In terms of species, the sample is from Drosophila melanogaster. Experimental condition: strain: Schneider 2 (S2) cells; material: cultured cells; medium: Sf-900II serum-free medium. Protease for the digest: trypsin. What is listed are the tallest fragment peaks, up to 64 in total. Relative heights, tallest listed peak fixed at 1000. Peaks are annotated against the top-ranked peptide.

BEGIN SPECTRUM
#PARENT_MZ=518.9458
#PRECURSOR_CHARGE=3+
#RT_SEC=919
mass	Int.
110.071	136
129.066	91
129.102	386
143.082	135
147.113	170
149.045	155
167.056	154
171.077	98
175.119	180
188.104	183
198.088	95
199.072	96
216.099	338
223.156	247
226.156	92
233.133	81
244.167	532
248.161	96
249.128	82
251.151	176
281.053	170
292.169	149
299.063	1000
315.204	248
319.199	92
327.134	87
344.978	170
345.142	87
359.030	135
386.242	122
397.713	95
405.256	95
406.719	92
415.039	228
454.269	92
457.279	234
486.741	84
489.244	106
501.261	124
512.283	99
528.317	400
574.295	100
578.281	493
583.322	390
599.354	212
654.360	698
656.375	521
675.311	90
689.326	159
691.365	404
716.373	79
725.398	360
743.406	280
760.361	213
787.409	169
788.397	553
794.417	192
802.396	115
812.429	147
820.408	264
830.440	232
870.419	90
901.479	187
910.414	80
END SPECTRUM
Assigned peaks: 147.11 [y1], 244.17 [y2], 315.20 [y3], 386.24 [y4], 457.28 [y5], 528.32 [y6], 599.35 [y7], 656.38 [y8], 743.41 [y9], 830.44 [y10], 901.48 [y11], 226.16 [b2], 512.28 [b6], 583.32 [b7], 292.17 [b7++], 654.36 [b8], 725.40 [b9], 812.43 [b10], 406.72 [b10++], 129.10 [y1-H2O], 794.42 [b10-H2O], 397.71 [b10-H2O++], 129.07 [int AG], 143.08 [int AA], 198.09 [int GTG-H2O], 216.10 [int GTG]
Ranking: {"KPAGTGAAASSGAAAAAPK": "very strong, 99%"}
Mods: none | Error: -0.4 ppm | Bonds covered: 14 of 18 | Order taken from the database: K1-P2, A3-G6